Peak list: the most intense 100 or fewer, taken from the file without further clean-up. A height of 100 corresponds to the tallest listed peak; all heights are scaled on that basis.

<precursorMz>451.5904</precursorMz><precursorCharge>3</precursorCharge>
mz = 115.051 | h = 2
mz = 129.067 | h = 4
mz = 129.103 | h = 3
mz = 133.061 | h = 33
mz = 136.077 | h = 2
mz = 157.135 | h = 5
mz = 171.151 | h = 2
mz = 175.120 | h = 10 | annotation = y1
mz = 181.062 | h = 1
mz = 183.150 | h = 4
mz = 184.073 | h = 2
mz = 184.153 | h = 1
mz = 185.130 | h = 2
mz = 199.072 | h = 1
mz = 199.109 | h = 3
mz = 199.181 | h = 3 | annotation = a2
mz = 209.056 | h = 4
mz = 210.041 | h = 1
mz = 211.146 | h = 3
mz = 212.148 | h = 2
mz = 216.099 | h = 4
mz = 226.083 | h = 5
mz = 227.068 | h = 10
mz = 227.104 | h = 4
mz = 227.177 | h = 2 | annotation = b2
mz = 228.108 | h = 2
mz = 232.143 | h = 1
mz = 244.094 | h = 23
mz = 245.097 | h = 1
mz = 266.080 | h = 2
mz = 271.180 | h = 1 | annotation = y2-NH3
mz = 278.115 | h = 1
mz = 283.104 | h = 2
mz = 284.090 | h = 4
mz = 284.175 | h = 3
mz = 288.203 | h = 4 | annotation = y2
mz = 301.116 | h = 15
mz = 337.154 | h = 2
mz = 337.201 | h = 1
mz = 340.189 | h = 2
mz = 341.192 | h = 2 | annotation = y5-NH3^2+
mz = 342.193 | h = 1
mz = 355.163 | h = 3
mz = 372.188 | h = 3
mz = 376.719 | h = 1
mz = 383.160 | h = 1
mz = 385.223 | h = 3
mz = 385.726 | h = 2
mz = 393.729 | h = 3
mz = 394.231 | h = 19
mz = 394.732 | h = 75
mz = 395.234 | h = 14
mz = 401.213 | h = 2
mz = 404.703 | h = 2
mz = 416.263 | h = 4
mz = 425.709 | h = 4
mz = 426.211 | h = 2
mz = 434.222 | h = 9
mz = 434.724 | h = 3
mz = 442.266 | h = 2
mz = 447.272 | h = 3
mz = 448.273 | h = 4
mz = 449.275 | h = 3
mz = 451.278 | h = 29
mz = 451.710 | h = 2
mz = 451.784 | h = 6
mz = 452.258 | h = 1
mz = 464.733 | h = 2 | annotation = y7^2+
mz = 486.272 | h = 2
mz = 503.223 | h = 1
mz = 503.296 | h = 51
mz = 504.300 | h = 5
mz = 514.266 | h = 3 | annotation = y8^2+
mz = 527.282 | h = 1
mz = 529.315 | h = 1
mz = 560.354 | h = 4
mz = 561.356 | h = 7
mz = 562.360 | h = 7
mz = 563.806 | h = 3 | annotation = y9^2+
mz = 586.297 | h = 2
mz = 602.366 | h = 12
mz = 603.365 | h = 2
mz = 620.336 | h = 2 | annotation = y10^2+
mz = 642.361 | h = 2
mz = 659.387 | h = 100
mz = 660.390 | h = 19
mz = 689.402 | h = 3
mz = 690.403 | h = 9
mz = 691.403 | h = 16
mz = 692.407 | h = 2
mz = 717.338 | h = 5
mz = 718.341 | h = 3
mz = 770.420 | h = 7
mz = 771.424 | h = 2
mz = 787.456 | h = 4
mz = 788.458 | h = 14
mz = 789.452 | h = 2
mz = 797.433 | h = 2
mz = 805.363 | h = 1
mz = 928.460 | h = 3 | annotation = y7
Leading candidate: ILVVDDEKH[+15.9949]IR
Est. probability: 0.40
Runners-up: none of these (0.60)
Neutral mass: 1351.749 Da

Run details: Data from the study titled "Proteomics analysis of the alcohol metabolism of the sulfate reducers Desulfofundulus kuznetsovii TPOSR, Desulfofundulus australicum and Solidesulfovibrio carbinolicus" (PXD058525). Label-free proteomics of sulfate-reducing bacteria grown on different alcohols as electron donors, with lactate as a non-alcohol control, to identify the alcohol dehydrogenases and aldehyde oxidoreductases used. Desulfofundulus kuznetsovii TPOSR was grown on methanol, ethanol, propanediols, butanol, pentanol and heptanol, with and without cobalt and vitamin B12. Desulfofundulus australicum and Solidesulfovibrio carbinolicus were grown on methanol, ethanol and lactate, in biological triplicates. Digestion of the proteins employed trypsin. Acquisition details: instrument Orbitrap Exploris 480, fragmentation HCD.